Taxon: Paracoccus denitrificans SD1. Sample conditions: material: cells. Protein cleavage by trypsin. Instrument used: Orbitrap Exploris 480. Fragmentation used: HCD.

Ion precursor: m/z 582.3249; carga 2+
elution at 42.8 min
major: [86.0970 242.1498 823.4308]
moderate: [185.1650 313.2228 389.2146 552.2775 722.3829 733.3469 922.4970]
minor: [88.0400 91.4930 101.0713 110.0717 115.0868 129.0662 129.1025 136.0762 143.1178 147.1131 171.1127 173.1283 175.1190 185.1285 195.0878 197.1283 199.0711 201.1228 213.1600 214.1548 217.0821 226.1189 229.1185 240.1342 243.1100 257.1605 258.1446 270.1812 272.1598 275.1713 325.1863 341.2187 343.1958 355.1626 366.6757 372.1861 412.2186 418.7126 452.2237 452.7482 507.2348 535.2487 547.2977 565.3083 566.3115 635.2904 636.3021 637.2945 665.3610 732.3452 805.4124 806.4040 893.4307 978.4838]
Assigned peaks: [(147.1131, "y1 +K"), (275.1713, "y2 +Q"), (389.2146, "y3 +N"), (552.2775, "y4 +Y"), (665.3610, "y5 +L"), (722.3829, "y6 +G"), (823.4308, "y7 +T"), (412.2186, "y7^2"), (922.4970, "y8 +V"), (129.0662, "b2 +AG"), (242.1498, "b3 +L"), (341.2187, "b4 +V"), (129.1025, "y1-H2O"), (257.1605, "y2-H2O"), (258.1446, "y2-NH3"), (372.1861, "y3-NH3"), (535.2487, "y4-NH3"), (805.4124, "y7-H2O"), (806.4040, "y7-NH3"), (452.7482, "y8-H2O^2"), (101.0713, "a2"), (214.1548, "a3"), (313.2228, "a4"), (143.1178, "int GL-CO"), (171.1127, "int GL"), (173.1283, "int VT-CO"), (185.1650, "int LV-CO"), (201.1228, "int VT"), (213.1600, "int LV"), (243.1100, "int NQ"), (270.1812, "int GLV"), (272.1598, "int TGL"), (86.0970, "imm. L/I"), (136.0762, "imm. Y")]
Call: AGLVTGLYNQK - 0.99
Chemical formula: C52H86N14O16
Monoisotopic mass: 1162.6346 Da
From protein: Twin-arginine translocation pathway signal (Pden_4709, A1BB76)
Location: 141-151
Organism: Paracoccus denitrificans
Stretches of unproven order: A1-G2
Probable second peptide in the scan: GHSVALLDTDPQGSMGR, charge 3, m/z 580.95; its peaks: y1 175.1190, b2 195.0878, b5 452.2237, y5 507.2348, b6 565.3083, y6 635.2904, y7 732.3452